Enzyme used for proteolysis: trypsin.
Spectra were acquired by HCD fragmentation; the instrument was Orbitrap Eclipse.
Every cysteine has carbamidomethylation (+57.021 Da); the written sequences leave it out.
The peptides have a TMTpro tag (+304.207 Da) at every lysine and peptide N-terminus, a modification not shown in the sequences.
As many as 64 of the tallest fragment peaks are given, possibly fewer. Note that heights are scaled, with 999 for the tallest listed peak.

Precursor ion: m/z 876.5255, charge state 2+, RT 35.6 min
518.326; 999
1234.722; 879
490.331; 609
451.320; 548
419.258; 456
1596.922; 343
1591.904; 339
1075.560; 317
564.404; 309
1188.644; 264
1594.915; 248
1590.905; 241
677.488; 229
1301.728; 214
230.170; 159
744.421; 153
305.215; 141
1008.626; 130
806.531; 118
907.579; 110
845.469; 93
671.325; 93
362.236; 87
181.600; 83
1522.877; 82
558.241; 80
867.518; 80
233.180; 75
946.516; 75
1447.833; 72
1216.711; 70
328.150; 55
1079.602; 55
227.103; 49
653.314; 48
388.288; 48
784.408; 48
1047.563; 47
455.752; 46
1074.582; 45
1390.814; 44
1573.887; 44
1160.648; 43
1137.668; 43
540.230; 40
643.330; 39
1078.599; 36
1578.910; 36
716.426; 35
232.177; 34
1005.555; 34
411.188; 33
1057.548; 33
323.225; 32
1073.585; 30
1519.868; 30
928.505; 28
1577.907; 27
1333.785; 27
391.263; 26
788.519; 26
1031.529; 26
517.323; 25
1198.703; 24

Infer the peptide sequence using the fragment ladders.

The neutral mass is 1751.036 Da for the 2+ precursor at m/z 876.5255.

Here is the y series, read from the C-terminus and starting from water plus a proton (19.018):
y1 451.320: +432.302 = K(+304.21)
y2 564.404: +113.084 = L/I
y3 677.488: +113.084 = L/I
y4 806.531: +129.043 = E
y5 907.579: +101.048 = T
y6 1008.626: +101.047 = T
y7 1137.668: +129.042 = E
y8 1234.722: +97.054 = P
y9 1333.785: +99.063 = V
y10 1390.814: +57.029 = G
From the last y ion up to MH+: 361.23 = G with the terminal +304.21

b ladder, read from the N-terminal end, beginning with a proton (1.007):
b1 362.236: +361.229 = G with the terminal +304.21
b2 419.258: +57.022 = G
b3 518.326: +99.068 = V
b5 744.421: +226.095 = a gap (could be E + P, in either order)
b6 845.469: +101.048 = T
b7 946.516: +101.047 = T
b8 1075.560: +129.044 = E
b9 1188.644: +113.084 = L/I
b10 1301.728: +113.084 = L/I
From the final b ion to the full peptide (MH+, water subtracted): 432.31 = K(+304.21)

The peptide GGVPETTELLK is the match, with a theoretical mass of 1751.033 Da. The masses do not tell L from I, so that choice is not read from the ladders.

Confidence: firm, 99%
Identified fragments: 451.320 y1, 564.404 y2, 677.488 y3, 806.531 y4, 907.579 y5, 1008.626 y6, 1137.668 y7, 1234.722 y8, 1333.785 y9, 1390.814 y10, 362.236 b1, 419.258 b2, 518.326 b3, 744.421 b5, 845.469 b6, 946.516 b7, 1075.560 b8, 1188.644 b9, 1301.728 b10, 788.519 y4-18, 1216.711 y8-18, 928.505 b7-18, 1057.548 b8-18, 391.263 a2, 490.331 a3, 716.426 a5, 1047.563 a8, 1160.648 a9, 867.518 precursor-18^2+, 227.103 int. PE, 328.150 int. PET, 558.241 int. PETTE, 671.325 int. PETTEL, 305.215 cleaved tag